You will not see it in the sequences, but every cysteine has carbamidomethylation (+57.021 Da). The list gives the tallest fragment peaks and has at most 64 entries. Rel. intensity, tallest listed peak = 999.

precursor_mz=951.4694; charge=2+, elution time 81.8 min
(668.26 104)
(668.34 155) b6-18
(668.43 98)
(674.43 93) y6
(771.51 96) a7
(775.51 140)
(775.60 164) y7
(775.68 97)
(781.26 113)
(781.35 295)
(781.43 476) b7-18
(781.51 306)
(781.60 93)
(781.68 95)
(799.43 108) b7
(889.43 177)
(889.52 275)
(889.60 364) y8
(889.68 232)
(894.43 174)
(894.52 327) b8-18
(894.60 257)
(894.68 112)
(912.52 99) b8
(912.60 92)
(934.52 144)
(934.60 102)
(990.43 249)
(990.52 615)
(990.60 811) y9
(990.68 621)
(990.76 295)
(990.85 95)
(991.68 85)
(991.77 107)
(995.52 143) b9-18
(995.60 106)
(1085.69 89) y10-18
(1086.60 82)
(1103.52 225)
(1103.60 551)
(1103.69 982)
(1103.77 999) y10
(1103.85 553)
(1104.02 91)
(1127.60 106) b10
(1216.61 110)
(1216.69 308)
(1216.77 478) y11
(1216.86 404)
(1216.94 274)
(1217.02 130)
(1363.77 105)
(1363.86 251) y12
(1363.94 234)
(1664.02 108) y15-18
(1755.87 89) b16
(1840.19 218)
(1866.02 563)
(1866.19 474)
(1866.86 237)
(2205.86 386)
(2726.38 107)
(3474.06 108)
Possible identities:
#1 YGTGCFILTNTGEEIVK	confident, 99%
Modified residues: only the fixed ones
Calculated monoisotopic mass: 1900.9241 Da
Cleavages seen: 8 of 16
Protein match: Glycerol kinase (glpK, Q6MTY7)
Location: 269-285
Termini: one end was not made by the enzyme

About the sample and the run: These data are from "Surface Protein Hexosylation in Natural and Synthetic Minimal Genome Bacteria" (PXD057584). The study's record names Mycoplasmoides genitalium G37 and Mycoplasma mycoides subsp. capri str. GM12. Recorded for this sample: strain: JCVI-Syn3A; material: membrane-enriched cell fraction; genotype: synthetic minimal genome; medium: SP4 medium with 3 mg/mL maltose; time: stationary phase; extract: trypsin/Lys-C digest, C18 cleanup. Proteolysis: trypsin. The instrument was LTQ Orbitrap Velos Pro. Fragment tolerance: 0.5 m/z.